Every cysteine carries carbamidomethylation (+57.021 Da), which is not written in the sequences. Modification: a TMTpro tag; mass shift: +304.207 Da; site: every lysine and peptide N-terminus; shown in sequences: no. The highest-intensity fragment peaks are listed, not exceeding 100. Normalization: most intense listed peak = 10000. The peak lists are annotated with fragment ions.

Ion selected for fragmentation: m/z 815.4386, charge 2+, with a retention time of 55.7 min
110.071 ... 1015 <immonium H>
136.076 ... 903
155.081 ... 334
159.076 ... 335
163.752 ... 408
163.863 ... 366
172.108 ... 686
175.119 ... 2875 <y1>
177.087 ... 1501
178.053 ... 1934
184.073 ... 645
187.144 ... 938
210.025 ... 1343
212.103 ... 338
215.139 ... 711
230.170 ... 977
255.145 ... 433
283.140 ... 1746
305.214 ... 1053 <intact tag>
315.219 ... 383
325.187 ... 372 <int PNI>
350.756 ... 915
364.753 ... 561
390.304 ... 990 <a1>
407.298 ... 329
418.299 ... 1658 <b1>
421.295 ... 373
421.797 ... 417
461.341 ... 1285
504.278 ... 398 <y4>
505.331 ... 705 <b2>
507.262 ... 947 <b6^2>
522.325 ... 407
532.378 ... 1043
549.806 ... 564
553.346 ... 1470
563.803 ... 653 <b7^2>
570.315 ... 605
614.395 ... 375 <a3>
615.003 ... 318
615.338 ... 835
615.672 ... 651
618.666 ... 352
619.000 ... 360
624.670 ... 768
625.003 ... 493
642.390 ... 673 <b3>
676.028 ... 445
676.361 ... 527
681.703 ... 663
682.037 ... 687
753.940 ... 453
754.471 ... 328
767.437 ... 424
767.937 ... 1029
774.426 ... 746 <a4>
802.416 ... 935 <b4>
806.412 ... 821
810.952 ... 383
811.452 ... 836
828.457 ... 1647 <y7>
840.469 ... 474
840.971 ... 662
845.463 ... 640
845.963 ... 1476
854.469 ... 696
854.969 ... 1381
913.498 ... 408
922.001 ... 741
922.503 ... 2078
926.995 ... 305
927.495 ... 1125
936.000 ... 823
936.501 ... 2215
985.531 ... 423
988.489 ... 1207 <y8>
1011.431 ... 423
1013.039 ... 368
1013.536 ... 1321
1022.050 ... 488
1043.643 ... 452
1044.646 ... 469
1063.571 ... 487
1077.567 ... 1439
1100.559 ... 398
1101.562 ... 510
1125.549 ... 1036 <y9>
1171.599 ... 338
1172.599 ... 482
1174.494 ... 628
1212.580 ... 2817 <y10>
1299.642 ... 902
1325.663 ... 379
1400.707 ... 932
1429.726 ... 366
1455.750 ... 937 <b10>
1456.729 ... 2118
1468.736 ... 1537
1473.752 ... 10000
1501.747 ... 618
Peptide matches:
1. ISHCPNILTDR (prob. 0.99)
Precursor error: -0.2 ppm
Bond coverage: 7 of 10
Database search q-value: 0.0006
Protein: F-box only protein 41 (Fbxo41, Q6NS60)
Organism: Mus musculus
Order not fixed by the main ion series: P5-N6, L8-D10

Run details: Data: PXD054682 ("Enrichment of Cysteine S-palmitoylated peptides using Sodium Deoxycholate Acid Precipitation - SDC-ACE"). The study covers Acyrthosiphon pisum and Mus musculus. Recorded for this sample: material: tissue membrane protein fraction (pooled TMT mix of six tissues); tmt channels: kidney, heart, brain, liver, brown adipose tissue, white adipose tissue (2 replicates each), tissue mixture; extract: SDC-ACE enriched de-palmitoylated peptides; method: TMTpro labelling, high pH RP fractionation, Orbitrap Exploris 480, HCD; fraction: high pH fraction 04. Cleavage enzyme: trypsin. Fragment ions were generated by HCD.